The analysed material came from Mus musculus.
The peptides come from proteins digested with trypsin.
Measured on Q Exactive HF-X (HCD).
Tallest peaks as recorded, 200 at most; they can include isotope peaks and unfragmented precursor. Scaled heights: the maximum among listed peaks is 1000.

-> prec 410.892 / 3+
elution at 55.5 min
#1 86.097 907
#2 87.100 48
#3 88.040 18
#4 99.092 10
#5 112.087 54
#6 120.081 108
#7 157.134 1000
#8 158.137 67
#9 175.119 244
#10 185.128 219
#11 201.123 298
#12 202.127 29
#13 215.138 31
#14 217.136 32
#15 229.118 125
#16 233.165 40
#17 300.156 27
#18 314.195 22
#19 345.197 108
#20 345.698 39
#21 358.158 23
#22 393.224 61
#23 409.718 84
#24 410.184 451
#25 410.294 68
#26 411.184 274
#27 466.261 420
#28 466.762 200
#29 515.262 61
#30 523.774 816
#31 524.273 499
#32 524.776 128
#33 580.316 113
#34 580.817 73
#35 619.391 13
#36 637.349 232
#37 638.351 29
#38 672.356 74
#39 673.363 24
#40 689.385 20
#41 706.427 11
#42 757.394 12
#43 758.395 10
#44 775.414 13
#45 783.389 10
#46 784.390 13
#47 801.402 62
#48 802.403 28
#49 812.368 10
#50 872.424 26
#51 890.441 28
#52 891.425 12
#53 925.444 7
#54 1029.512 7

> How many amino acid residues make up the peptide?
10 residues.

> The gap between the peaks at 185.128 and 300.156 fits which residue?
Observed difference: 115.028. Matching residue: aspartate (D). Residue mass: 115.027.

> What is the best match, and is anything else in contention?
* ALDLENIMRR - 99%

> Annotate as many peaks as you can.
86.097: immonium L/I | 87.100: immonium L/I isotope | 88.040: immonium D | 112.087: immonium R-NH3 | 157.134: a2 | 158.137: a2 isotope | 175.119: y1 | 185.128: b2 | 201.123: internal LD-CO | 202.127: internal LD-CO isotope | 229.118: internal LD | 300.156: b3 | 314.195: y2-NH3 | 345.197: y5²⁺ | 345.698: y5²⁺ isotope | 358.158: internal DLE | 466.261: y7²⁺ | 466.762: y7²⁺ isotope | 515.262: y8-NH3²⁺ | 523.774: y8²⁺ | 524.273: y8²⁺ isotope | 524.776: y8²⁺ 2nd isotope | 580.316: y9²⁺ | 580.817: y9²⁺ isotope | 672.356: y5-NH3 | 673.363: y5-NH3 isotope | 689.385: y5 | 801.402: y6-NH3 | 802.403: y6-NH3 isotope | 1029.512: y8-NH3

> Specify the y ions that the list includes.
y1, y5, y7, y8 and y9.